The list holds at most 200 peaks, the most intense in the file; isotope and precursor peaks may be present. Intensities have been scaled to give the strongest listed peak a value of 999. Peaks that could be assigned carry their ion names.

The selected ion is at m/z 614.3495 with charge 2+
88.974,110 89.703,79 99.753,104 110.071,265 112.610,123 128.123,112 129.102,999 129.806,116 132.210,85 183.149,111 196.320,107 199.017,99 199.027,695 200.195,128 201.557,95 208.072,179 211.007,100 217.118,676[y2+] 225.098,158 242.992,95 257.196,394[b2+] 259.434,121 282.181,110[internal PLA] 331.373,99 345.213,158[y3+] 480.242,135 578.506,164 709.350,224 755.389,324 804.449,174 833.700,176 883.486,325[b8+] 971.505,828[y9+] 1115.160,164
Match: KKPLAESEKPT
Estimated confidence: 0.90
Monoisotopic mass: 1226.6871 Da | Error: -2.1 ppm | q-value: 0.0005 | Protein match: Putative phosphatidylinositol-binding clathrin assembly protein (A0A3Q0KRJ1) | Residues: 728-738 | Organism: Schistosoma mansoni | Precursor neutral mass: 1226.684 Da

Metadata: Organism: Schistosoma mansoni. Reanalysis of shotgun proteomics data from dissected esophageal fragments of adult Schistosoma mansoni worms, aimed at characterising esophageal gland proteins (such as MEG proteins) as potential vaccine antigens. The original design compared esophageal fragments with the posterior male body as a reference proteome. Conditions of this sample: material: esophageal fragment of adult worm; time: adult, 45 days after mouse infection. Cleaved with trypsin. Measured on Q Exactive HF.